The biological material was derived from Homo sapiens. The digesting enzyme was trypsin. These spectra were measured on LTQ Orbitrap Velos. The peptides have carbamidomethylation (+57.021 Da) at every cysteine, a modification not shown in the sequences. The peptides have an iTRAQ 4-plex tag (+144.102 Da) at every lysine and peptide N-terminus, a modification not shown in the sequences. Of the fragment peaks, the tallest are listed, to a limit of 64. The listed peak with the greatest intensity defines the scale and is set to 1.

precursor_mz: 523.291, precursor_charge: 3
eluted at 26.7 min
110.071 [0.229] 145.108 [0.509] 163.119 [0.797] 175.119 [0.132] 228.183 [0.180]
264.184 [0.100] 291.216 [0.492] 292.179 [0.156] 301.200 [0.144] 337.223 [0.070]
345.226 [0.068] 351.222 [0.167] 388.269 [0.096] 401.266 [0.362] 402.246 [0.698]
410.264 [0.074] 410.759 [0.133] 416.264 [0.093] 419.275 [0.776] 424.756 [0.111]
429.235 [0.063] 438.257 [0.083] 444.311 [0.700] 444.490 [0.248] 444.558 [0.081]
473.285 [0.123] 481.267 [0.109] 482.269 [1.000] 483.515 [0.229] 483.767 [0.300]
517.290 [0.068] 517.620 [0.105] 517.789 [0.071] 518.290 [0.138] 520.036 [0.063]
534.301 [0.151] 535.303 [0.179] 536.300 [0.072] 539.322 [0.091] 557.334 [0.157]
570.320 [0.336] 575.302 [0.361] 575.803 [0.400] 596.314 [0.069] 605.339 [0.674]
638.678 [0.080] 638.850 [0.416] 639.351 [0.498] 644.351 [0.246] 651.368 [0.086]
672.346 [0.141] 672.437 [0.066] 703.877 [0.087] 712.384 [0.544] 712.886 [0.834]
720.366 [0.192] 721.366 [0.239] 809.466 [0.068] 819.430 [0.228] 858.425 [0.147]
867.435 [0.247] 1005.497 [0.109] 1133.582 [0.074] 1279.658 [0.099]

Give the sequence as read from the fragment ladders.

Charge 3+ and m/z 523.291 put the neutral mass of the precursor at 1566.851 Da.

y series, reading in from the C-terminus, initial value water plus a proton (19.018):
y1 291.216: +272.198 = K(+144.10)
y2 419.275: +128.059 = Q
y3 534.301: +115.026 = D
y4 605.339: +71.038 = A
y5 720.366: +115.027 = D
y6 867.435: +147.069 = F
What is left from the last y ion to MH+: 700.42 = a stretch that the mass alone does not identify

Take a proton (1.007) as the start and read the b series from the N-terminus:
b1 292.179: +291.172 = F with the terminal +144.10
b2 429.235: +137.056 = H

The complement of y 867.435 lies 272.20 from b 429.235: K(+144.10)

The peptide that matches is FHKFDADQK, with a calculated mass of 1566.852 Da.

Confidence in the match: 99%
Fragment ions: 482.269 [b5++], 419.275 [y2+], 402.246 [y2-NH3+], 605.339 [y4+], 145.108 [tag ion], 639.351 [y8++ M+1], 291.216 [y1+], 638.850 [y8++], 575.803 [b7++ M+1], 401.266 [y2-H2O+], 575.302 [b7++], 570.320 [y7++], 867.435 [y6+], 110.071 [immonium H], 720.366 [y5+], 535.303 [internal KFD], 351.222 [b3++], 557.334 [internal HKF], 292.179 [b1+], 534.301 [y3+], 424.756 [b4++], 517.620 [precursor-NH3+++], 264.184 [a1+], 410.264 [internal HK], 517.789 [b6++], 517.290 [precursor-H2O+++], 429.235 [b2+]